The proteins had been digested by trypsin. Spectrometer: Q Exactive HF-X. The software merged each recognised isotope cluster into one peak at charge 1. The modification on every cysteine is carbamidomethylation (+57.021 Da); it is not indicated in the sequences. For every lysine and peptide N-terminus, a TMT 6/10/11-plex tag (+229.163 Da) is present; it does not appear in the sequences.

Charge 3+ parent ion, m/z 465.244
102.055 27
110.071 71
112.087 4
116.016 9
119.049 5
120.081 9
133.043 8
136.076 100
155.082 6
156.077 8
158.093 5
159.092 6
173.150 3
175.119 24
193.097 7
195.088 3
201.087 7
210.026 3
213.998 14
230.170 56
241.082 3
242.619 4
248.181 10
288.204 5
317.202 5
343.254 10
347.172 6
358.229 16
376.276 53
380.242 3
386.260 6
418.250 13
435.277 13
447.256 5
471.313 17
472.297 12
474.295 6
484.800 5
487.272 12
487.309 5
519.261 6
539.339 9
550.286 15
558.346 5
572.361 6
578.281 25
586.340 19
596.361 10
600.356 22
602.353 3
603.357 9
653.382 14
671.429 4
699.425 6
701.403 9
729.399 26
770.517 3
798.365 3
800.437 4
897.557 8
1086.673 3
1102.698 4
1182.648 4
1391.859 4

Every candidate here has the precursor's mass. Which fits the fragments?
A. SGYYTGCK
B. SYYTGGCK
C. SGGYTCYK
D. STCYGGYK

Choice D (STCYGGYK).

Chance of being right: 0.99
Annotated peaks: immonium Y at 136.076; tag ion at 230.170; y1 at 376.276; b3 at 578.281; a3 at 550.286; y4 at 653.382; b2 at 418.250; y3 at 596.361; y2 at 539.339; immonium C(cam) at 133.043; b1 at 317.202; b5 at 798.365